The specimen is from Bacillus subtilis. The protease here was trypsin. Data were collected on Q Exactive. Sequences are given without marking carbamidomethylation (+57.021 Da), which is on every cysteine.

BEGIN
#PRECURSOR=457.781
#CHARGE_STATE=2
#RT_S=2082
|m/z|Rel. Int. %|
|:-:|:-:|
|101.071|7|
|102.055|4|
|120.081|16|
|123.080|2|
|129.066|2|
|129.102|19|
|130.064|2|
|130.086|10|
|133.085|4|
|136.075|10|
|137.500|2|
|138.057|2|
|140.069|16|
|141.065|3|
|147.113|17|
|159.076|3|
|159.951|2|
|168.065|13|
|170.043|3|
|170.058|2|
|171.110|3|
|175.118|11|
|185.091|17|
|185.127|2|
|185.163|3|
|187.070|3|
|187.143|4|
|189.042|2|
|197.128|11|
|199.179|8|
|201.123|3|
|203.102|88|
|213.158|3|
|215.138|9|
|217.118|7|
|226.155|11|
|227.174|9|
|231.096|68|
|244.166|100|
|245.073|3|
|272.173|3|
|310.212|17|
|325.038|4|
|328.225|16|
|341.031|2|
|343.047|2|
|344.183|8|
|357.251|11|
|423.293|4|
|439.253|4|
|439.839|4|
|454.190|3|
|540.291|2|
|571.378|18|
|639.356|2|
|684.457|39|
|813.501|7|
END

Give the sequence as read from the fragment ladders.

From precursor m/z 457.781 and charge 2+, the neutral mass comes to 913.547 Da.

Here is the y series, read from the C-terminus and starting from water plus a proton (19.018):
y1 147.113: +128.095 = K
y2 244.166: +97.053 = P
y3 357.251: +113.085 = L/I
y5 571.378: +214.127 = a mass that would fit L/I + T
y6 684.457: +113.079 = L/I
y7 813.501: +129.044 = E
Between the last y ion and the whole peptide (MH+): 101.05 = T

From the N-terminus, the b series, with one proton (1.007) as its origin:
b2 231.096: +230.089 = a mass that would fit E + T
b3 344.183: +113.087 = L/I

That gives TEL[214.127 Da]LPK; these steps do not settle the rest. Mass does not tell L from I, so L stands for either.

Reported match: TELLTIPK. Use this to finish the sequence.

Gap 214.127 -> LT (214.132)
Total: 913.548 Da calculated, 913.547 Da from the precursor.

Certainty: very strong, 99%
Ion assignments: {"y1": 147.113, "y2": 244.166, "y3": 357.251, "y5": 571.378, "y6": 684.457, "y7": 813.501, "b2": 231.096, "b3": 344.183, "y1-18": 129.102, "y1-17": 130.086, "y2-18": 226.155, "b4-18": 439.253, "a2": 203.102, "int. LT-28": 187.143, "int. LT-18": 197.128, "int. LL-28": 199.179, "int. LT": 215.138, "int. LL": 227.174, "int. LLT-18": 310.212, "int. LLT": 328.225, "imm. E": 102.055}